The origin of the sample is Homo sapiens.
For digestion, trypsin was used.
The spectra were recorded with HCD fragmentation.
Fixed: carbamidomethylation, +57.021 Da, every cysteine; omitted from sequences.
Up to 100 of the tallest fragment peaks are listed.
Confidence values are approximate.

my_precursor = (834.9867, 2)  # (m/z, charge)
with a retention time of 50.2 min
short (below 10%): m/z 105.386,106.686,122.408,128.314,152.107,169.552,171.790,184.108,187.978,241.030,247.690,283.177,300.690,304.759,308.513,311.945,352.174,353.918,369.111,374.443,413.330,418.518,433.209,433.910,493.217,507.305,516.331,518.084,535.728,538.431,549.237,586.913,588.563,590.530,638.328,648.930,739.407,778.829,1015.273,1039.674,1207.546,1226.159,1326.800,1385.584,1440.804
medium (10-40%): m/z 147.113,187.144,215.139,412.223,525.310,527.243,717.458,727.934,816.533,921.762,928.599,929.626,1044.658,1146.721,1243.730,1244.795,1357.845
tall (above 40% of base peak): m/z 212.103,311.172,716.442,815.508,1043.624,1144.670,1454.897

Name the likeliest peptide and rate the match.
LTPNVTDIVSIARAAK, 99%

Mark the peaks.
147.11: y1 | 187.14: a2 | 215.14: b2 | 311.17: internal-PNV | 412.22: internal-TPNV | 516.33: y5 | 525.31: b5 | 527.24: internal-PNVTD | 716.44: y7 | 727.93: y14²⁺ | 815.51: y8 | 928.60: y9 | 1043.62: y10 | 1144.67: y11 | 1243.73: y12

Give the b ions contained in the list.
b2 and b5.